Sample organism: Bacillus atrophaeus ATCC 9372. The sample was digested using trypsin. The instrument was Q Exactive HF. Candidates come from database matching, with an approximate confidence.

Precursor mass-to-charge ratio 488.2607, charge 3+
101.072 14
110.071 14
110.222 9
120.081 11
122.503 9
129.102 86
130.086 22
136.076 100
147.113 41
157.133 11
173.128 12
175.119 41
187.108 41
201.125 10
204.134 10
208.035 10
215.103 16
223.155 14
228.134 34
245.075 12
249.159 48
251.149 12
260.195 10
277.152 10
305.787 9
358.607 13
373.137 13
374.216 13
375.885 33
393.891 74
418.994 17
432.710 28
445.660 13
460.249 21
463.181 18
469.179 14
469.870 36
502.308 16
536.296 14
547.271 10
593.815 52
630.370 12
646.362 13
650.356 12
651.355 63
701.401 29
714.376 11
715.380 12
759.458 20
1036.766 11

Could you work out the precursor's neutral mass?
With 1.00728 as the proton mass, (m/z − 1.00728) × 3 = 1461.760 Da.

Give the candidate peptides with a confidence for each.
YIDEQLAQKGAAR
Probability correct: 99%

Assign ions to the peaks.
- 101.072: Q immonium
- 136.076: Y immonium
- 175.119: y1
- 249.159: a2
- 277.152: b2
- 373.137: internal DEQ
- 374.216: y4
- 502.308: y5
- 536.296: y10^2
- 593.815: y11^2
- 630.370: y6
- 650.356: y12^2
- 701.401: y7

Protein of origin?
Bifunctional cytochrome P450/NADPH--P450 reductase (BATR1942_01195, A0ABN3Z921), residues 595 to 607.

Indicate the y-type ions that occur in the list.
y1, y4, y5, y6, y7, y10, y11 and y12.

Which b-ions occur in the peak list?
b2.